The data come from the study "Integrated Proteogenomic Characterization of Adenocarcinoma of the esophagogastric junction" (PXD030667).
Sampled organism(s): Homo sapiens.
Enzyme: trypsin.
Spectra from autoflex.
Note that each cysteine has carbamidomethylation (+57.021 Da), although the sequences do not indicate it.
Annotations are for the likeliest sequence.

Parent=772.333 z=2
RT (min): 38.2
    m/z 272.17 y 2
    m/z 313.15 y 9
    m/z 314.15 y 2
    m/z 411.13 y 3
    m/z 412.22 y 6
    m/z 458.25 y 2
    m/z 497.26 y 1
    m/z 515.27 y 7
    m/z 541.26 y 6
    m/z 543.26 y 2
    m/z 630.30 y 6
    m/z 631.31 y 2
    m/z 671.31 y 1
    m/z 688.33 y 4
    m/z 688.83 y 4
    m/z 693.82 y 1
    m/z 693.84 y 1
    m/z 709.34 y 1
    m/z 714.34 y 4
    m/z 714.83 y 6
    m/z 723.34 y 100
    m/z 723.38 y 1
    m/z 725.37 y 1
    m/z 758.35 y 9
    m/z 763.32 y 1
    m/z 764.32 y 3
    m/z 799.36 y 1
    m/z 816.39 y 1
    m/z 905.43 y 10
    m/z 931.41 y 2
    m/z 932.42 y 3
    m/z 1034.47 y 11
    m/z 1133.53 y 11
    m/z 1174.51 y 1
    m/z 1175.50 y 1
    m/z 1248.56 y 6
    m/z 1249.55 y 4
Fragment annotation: 272.17 -> y2 | 458.25 -> y3 | 515.27 -> y4 | 630.30 -> y5 | 758.35 -> y6 | 905.43 -> y7 | 1034.47 -> y8 | 1133.53 -> y9 | 1248.56 -> y10 | 688.83 -> y11 2+ | 411.13 -> b3 | 313.15 -> b3-H3PO4 | 412.22 -> b4-H3PO4 | 541.26 -> b5-H3PO4 | 688.33 -> b6-H3PO4 | 816.39 -> b7-H3PO4 | 931.41 -> b8-H3PO4 | 1174.51 -> b10-H3PO4 | 723.34 -> precursor-H3PO4 2+ | 763.32 -> precursor-H2O 2+
Candidates:
  S(+79.97)KDVEFQDGWPR	99%
Calculated mass: 1542.6504 Da; Share of listed intensity explained: 85%; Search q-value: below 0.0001; Protein match: Signal-induced proliferation-associated 1-like protein 3 (SIPA1L3, O60292); Organism: Homo sapiens; Order not shown by the fragments: P11-R12